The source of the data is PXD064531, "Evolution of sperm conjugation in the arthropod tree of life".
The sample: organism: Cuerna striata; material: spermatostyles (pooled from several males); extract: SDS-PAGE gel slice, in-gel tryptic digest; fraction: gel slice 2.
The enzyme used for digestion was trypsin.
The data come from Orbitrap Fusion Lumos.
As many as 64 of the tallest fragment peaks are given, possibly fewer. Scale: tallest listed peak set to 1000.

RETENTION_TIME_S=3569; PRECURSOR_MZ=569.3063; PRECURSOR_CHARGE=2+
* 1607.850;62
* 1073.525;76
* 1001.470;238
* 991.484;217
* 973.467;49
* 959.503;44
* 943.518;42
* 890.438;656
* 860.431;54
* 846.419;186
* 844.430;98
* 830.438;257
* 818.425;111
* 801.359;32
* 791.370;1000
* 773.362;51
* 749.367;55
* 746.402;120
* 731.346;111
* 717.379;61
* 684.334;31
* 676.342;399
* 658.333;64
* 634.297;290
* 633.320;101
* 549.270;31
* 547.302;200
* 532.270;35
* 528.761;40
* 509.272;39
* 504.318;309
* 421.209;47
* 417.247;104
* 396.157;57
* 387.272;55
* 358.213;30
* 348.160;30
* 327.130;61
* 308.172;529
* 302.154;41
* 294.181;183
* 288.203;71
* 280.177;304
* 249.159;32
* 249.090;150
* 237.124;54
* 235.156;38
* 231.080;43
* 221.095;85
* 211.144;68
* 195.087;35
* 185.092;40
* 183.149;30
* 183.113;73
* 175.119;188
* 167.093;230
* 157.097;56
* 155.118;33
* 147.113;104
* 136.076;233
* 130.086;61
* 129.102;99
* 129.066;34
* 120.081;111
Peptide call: H[Carbamidomethyl]LPNDPLFK [medium, 80%] / [Carbamidomethyl]-HLPNDPLFK [very low, 10%]
Protein match: Citrate synthase (g.23397, A0A1B6FW63)
Position in protein: 369-377
Precursor neutral mass: 1136.598 Da
Matched peaks for the leading candidate:
* 120.081 = F immonium
* 129.102 = y1-H2O
* 130.086 = y1-NH3
* 147.113 = y1
* 167.093 = a1
* 280.177 = a2
* 294.181 = y2
* 308.172 = b2
* 327.130 = int. PND
* 358.213 = int. PLF
* 504.318 = y4
* 634.297 = b5
* 684.334 = int. PNDPLF
* 731.346 = b6
* 830.438 = y7
* 844.430 = b7
* 943.518 = y8